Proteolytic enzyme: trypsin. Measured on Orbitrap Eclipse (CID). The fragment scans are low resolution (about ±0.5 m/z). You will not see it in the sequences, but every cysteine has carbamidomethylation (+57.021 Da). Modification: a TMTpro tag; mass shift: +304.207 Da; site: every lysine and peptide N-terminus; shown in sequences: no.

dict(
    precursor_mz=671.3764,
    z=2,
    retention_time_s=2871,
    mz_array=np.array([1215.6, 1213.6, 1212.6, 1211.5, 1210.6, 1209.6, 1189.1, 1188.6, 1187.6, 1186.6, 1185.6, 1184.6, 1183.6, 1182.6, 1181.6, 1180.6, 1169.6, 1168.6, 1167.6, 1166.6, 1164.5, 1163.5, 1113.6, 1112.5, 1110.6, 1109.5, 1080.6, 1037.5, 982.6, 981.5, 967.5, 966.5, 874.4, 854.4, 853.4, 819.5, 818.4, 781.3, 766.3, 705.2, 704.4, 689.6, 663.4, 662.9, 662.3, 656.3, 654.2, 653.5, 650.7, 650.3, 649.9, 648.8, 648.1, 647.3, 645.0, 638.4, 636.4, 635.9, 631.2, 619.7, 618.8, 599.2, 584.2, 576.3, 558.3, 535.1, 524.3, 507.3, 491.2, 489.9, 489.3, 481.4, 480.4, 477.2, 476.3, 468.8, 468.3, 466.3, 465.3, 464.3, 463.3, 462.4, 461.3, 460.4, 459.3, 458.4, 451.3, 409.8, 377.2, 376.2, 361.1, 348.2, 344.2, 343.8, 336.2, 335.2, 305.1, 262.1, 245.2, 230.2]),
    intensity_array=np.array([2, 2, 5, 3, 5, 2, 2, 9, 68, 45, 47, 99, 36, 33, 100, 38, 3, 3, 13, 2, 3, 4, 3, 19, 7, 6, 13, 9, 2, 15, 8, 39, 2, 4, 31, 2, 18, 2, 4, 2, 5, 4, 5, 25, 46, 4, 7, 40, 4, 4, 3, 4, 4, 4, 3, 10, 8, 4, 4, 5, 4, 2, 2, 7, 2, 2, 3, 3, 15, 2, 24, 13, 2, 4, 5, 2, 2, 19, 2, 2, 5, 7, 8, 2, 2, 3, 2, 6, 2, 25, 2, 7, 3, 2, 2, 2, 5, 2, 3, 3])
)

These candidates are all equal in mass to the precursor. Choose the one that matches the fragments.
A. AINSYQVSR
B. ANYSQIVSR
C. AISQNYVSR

C fits best. Matched b and y ion counts: 10 for A, 10 for B and 15 for C.

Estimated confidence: 99%
Peak annotations: 245.2 is y2-NH3, 344.2 is y3-NH3, 348.2 is a1, 376.2 is b1, 377.2 is b1 13C, 461.3 is a2, 489.3 is b2, 507.3 is y4-NH3, 524.3 is y4, 576.3 is b3, 638.4 is y5, 662.3 is precursor-H2O^2, 704.4 is b4, 705.2 is b4 13C, 766.3 is y6, 818.4 is b5, 819.5 is b5 13C, 853.4 is y7, 854.4 is y7 13C, 966.5 is y8, 967.5 is y8 13C, 981.5 is b6, 982.6 is b6 13C, 1080.6 is b7, 1167.6 is b8, 1168.6 is b8 13C